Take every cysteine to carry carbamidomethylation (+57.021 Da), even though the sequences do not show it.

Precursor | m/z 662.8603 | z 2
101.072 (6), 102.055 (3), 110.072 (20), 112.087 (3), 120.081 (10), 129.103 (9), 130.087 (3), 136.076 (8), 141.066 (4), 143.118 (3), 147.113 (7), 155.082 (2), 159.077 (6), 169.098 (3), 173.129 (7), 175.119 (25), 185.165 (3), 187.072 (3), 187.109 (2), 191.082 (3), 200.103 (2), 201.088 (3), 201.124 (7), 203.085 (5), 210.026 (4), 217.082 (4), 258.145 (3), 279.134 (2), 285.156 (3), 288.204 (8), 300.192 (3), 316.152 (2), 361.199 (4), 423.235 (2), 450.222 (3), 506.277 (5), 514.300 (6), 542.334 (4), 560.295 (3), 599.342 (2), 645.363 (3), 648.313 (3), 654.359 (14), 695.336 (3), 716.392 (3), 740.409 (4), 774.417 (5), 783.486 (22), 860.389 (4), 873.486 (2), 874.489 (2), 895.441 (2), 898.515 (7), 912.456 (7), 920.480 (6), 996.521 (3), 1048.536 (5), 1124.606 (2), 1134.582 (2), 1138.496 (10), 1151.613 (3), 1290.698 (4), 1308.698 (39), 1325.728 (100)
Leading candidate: TVVIGDGPSGPGLR
Conf.: weak
Observed mass: 1323.706 Da
What each peak is:
* 175.119 = y1
* 288.204 = y2
* 740.409 = y8
* 912.456 = y10
* 1124.606 = y12
* 201.124 = b2
* 300.192 = b3
* 173.129 = a2
* 654.359 = parent-NH3^2+
* 112.087 = immonium R-NH3

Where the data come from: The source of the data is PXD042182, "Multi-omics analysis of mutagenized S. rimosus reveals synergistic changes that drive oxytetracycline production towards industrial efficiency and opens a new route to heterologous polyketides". Taxonomy: Streptomyces rimosus subsp. rimosus. Experimental condition: material: cells. Protease: trypsin. The measurements were made on Q Exactive HF. Multiply charged fragments may be listed at their singly charged m/z, since the data were charge-deconvoluted.